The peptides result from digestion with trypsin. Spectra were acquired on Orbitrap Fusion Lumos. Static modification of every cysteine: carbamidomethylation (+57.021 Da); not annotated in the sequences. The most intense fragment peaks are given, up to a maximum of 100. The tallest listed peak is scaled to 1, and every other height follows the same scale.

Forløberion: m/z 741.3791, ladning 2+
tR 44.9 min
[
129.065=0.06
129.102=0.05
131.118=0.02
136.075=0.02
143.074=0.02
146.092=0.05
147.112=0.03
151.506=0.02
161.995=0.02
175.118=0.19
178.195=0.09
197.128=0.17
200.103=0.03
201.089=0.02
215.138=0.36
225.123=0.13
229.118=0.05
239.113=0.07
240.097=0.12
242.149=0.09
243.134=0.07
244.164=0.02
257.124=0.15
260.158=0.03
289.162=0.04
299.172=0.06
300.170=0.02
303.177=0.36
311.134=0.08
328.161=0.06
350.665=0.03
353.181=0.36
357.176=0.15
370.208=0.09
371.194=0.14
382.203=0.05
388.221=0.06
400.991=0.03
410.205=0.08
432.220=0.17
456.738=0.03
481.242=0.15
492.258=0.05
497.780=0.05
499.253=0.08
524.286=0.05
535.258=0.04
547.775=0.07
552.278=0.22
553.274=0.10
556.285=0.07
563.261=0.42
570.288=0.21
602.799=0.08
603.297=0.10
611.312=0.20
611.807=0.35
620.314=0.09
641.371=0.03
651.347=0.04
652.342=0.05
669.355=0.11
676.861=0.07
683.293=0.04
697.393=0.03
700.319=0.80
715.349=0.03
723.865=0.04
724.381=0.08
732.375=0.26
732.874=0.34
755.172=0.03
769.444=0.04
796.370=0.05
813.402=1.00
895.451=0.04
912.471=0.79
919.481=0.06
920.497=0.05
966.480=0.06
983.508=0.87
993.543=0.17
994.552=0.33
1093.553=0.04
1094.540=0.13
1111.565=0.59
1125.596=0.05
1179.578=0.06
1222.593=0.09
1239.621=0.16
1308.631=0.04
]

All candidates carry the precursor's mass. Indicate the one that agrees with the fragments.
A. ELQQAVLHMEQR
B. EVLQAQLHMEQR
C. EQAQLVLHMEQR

Candidate A.

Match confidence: 99%
Peaks accounted for:
175.12: y1 +R
303.18: y2 +Q
432.22: y3 +E
563.26: y4 +M
700.32: y5 +H
813.40: y6 +L
912.47: y7 +V
456.74: y7 2+
983.51: y8 +A
492.26: y8 2+
1111.57: y9 +Q
556.29: y9 2+
1239.62: y10 +Q
620.31: y10 2+
676.86: y11 2+ +L
243.13: b2 +EL
371.19: b3 +Q
499.25: b4 +Q
570.29: b5 +A
669.36: b6 +V
1179.58: b10
683.29: y5-NH3
796.37: y6-NH3
895.45: y7-NH3
966.48: y8-NH3
1093.55: y9-H2O
1094.54: y9-NH3
547.78: y9-NH3 2+
1222.59: y10-NH3
611.31: y10-H2O 2+
611.81: y10-NH3 2+
225.12: b2-H2O
353.18: b3-H2O
481.24: b4-H2O
552.28: b5-H2O
651.35: b6-H2O
215.14: a2
732.38: precursor-H2O 2+
732.87: precursor-NH3 2+
200.10: internal-QA
242.15: internal-LQ
257.12: internal-QQ
299.17: internal-QAV
328.16: internal-QQA
370.21: internal-LQQ